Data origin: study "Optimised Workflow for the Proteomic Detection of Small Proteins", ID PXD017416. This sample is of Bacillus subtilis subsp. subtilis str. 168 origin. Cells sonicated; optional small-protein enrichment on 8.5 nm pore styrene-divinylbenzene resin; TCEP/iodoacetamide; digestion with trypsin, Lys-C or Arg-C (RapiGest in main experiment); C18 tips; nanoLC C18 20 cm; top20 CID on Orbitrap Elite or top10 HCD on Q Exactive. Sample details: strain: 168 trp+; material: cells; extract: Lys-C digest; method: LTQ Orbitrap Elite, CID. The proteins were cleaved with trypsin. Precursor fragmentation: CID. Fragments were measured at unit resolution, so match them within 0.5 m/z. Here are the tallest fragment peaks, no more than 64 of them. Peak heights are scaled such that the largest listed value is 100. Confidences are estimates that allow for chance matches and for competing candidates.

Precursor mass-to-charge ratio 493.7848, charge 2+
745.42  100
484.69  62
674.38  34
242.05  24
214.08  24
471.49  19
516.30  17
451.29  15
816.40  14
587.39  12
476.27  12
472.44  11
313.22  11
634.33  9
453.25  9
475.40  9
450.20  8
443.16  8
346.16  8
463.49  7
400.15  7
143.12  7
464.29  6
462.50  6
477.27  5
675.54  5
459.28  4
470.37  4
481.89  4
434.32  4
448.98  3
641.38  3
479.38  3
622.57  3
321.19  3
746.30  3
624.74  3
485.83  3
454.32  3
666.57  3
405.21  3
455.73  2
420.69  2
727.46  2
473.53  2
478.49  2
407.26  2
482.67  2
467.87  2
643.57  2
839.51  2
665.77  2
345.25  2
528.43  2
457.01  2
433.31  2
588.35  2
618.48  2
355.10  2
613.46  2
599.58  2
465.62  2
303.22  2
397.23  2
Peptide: (+57.02)-LAASAGIGAAK, probability 0.80
Matched peaks:
m/z 346.16: y4
m/z 459.28: y5
m/z 516.30: y6
m/z 587.39: y7
m/z 674.38: y8
m/z 745.42: y9
m/z 816.40: y10
m/z 242.05: b2
m/z 313.22: b3
m/z 400.15: b4
m/z 641.38: b7
m/z 727.46: y9-H2O
m/z 453.25: b5-H2O
m/z 143.12: a1
m/z 214.08: a2
m/z 484.69: prec-H2O(2+)
m/z 454.32: b5-H2O+i
m/z 588.35: y7+i
m/z 675.54: y8+i
m/z 746.30: y9+i